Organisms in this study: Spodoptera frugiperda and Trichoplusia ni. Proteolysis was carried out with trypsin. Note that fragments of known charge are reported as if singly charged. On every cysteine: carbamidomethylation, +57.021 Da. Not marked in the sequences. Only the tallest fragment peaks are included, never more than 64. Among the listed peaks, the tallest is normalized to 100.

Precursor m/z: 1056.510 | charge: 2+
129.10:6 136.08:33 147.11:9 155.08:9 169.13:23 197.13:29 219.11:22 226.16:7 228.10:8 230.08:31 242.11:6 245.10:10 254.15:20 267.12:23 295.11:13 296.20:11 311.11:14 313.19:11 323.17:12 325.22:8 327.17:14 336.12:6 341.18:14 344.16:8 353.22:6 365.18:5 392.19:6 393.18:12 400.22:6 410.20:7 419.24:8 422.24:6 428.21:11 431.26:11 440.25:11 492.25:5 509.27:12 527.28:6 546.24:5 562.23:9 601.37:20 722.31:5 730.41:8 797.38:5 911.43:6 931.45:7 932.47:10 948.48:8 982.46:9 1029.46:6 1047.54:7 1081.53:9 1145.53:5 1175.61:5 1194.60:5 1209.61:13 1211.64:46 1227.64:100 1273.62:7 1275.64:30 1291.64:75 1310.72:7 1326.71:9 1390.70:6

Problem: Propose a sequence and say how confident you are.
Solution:
1. YMSSGPVVPM(ox)VW(diox)EGLNAVK, 85%
2. anything else, 15%

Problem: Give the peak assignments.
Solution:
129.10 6 y1-H2O
136.08 33 immonium Y
147.11 9 y1
155.08 9 none
169.13 23 none
197.13 29 none
219.11 22 none
226.16 7 none
228.10 8 none
230.08 31 none
242.11 6 internal SGP
245.10 10 none
254.15 20 internal GPV
267.12 23 a2
295.11 13 b2
296.20 11 internal PVV
311.11 14 none
313.19 11 none
323.17 12 none
325.22 8 none
327.17 14 none
336.12 6 none
341.18 14 internal SGPV
344.16 8 internal VPM(ox)
353.22 6 internal GPVV
365.18 5 none
392.19 6 none
393.18 12 none
400.22 6 none
410.20 7 none
419.24 8 none
422.24 6 none
428.21 11 none
431.26 11 y4
440.25 11 none
492.25 5 none
509.27 12 none
527.28 6 none
546.24 5 none
562.23 9 internal PM(ox)VW(diox)
601.37 20 y6
722.31 5 b7
730.41 8 y7
797.38 5 none
911.43 6 none
931.45 7 y8-NH3
932.47 10 none
948.48 8 y8
982.46 9 none
1029.46 6 none
1047.54 7 y9
1081.53 9 none
1145.53 5 none
1175.61 5 none
1194.60 5 y10
1209.61 13 none
1211.64 46 none
1227.64 100 y11-CH4SO
1273.62 7 y11-H2O
1275.64 30 none
1291.64 75 y11
1310.72 7 none
1326.71 9 y12-CH4SO
1390.70 6 y12